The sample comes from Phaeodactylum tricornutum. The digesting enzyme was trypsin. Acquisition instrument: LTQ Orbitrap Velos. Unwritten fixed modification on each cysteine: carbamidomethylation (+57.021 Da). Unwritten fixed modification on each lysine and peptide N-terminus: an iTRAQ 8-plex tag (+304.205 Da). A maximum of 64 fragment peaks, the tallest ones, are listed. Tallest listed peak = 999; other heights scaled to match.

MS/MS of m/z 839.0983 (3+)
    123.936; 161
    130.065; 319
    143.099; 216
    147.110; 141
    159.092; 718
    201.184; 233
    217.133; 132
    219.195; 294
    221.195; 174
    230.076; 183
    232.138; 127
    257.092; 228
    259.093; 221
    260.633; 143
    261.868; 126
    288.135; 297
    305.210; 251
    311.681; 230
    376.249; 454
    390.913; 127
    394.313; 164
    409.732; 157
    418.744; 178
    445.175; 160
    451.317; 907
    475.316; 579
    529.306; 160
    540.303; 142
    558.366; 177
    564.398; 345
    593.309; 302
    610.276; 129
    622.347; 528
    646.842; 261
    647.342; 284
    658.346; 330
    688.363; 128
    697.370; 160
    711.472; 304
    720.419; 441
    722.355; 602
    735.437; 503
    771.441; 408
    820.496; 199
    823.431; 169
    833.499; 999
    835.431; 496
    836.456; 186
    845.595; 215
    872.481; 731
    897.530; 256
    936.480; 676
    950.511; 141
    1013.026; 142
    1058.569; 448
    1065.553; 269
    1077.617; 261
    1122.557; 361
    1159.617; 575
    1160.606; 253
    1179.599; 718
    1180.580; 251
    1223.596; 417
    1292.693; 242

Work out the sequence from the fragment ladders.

The neutral mass is 2514.273 Da for the 3+ precursor at m/z 839.0983.

y ladder, read from the C-terminal end, beginning with water plus a proton (19.018):
y2 232.138: +213.120 = possibly G + R, or N + V (order not shown)
y(n) 593.309: +361.171 = a stretch that the mass alone does not identify
y(n) 722.355: +129.046 = E
y(n) 835.431: +113.076 = L/I
y(n) 936.480: +101.049 = T
y(n) 1122.557: +186.077 = W
y(n) 1223.596: +101.039 = T
End of the y ladder to MH+: 1291.68 = a stretch that the mass alone does not identify

b ions: N-terminus first, starting mass one proton (1.007):
b1 376.249: +375.242 = A with the terminal +304.21
b2 475.316: +99.067 = V
b3 622.347: +147.031 = M(+15.99)
b4 735.437: +113.090 = L/I
b6 950.511: +215.074 = possibly N + T, or Q + S (order not shown)
b7 1065.553: +115.042 = D
b8 1179.599: +114.046 = N
b9 1292.693: +113.094 = L/I

What the steps support is AVM[+15.9949]L{215.074}DNLTWTLE{361.171}{213.120}; they leave the rest open. L = Leu or Ile.

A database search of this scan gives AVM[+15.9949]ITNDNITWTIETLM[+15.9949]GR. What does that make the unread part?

Gap 215.074 -> TN (215.091)
Gap 361.171 -> TLM[+15.9949] (361.167)
Gap 213.120 -> GR (213.123)
Total: 2514.277 Da calculated, 2514.273 Da from the precursor.

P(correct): 0.99
Interpreted peaks:
232.138 y(2)
593.309 y(5)
722.355 y(6)
835.431 y(7)
936.480 y(8)
1122.557 y(9)
1223.596 y(10)
376.249 b(1)
475.316 b(2)
622.347 b(3)
735.437 b(4)
950.511 b(6)
1065.553 b(7)
1179.599 b(8)
1292.693 b(9)
529.306 y(5)-CH4SO
658.346 y(6)-CH4SO
872.481 y(8)-CH4SO
159.092 immonium W
305.210 whole tag